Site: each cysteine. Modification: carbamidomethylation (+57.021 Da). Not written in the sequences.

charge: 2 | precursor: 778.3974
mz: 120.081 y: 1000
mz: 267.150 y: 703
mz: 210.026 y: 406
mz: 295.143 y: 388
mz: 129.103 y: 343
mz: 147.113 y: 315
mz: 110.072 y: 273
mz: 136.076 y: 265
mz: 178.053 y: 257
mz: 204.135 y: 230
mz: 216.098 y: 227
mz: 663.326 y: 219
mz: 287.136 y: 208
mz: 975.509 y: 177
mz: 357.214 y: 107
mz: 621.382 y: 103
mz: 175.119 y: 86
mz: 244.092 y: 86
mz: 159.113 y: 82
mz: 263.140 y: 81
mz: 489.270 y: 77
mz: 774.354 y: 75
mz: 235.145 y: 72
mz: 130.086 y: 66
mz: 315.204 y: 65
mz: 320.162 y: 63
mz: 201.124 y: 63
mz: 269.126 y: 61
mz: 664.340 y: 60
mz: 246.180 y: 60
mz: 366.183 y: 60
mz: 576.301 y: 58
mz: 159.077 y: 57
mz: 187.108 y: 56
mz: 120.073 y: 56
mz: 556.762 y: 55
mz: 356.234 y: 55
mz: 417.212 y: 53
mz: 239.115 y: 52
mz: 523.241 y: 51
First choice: FFASQALQSSDQVK
Chance of being right: 99%
Also possible: none found
Modified residues: none
Molecular formula: C69H106N18O23
Mass error: +8.0 ppm
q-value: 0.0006
From protein: Protein phosphatase 2A structural subunit (LOC100799440, I1KIV5)
Protein positions: 571-584
Species: Glycine max
Precursor neutral mass: 1554.780 Da
Residues the ladder does not order: S4-Q5, A6-Q8, D11-Q12
Peak labels: immonium F (120.081), a2 (267.150), b2 (295.143), y1-H2O (129.103), y1 (147.113), SQ internal (216.098), y6 (663.326), ASQ internal (287.136), y9 (975.509), y3-NH3 (357.214), DQ internal (244.092), y4 (489.270), y7-NH3 (774.354), y1-NH3 (130.086), ASQ-H2O internal (269.126), y2 (246.180), b3 (366.183), y5 (576.301), AS internal (159.077)

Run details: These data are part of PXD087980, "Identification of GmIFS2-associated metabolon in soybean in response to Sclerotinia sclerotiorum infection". Sample source (organism): Glycine max. Proteolysis: trypsin. Mass spectrometer used: Q Exactive.